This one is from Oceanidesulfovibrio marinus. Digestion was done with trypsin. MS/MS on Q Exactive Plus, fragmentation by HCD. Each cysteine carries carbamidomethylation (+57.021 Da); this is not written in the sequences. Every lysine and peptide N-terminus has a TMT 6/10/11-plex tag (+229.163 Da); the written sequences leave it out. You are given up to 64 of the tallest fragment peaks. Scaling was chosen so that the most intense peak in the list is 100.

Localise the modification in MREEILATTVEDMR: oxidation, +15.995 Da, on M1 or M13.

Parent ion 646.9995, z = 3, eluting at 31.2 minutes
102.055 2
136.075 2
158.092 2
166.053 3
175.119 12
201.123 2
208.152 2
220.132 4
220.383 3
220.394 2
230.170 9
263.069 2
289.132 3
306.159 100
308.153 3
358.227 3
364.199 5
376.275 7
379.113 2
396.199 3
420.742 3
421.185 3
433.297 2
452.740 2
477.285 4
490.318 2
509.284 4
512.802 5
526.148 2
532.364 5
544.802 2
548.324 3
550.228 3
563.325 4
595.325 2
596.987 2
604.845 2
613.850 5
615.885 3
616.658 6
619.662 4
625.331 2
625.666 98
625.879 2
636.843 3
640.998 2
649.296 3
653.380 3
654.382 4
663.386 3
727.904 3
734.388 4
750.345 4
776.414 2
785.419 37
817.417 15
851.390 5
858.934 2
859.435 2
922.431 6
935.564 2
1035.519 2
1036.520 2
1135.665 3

M1 fits y2 at 306.159, b12++ at 817.417 and y8 at 922.431; the alternative, M13, fails to. Site = M1; peptide = M(ox)REEILATTVEDMR.

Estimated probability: 0.99
Fragment matches: 306.159 = y2, 625.666 = prec-CH4SO+++, 817.417 = b12++, 175.119 = y1, 230.170 = tag ion, 922.431 = y8, 851.390 = y7, 509.284 = b6++, 750.345 = y6, 396.199 = b4++, 550.228 = y4, 636.843 = b9-H2O++, 289.132 = y2-NH3, 649.296 = y5, 421.185 = y3, 158.092 = y1-NH3, 640.998 = prec-H2O+++, 452.740 = b5++, 1036.520 = y9 13C, 102.055 = immonium E, 1035.519 = y9, 544.802 = b7++, 595.325 = b8++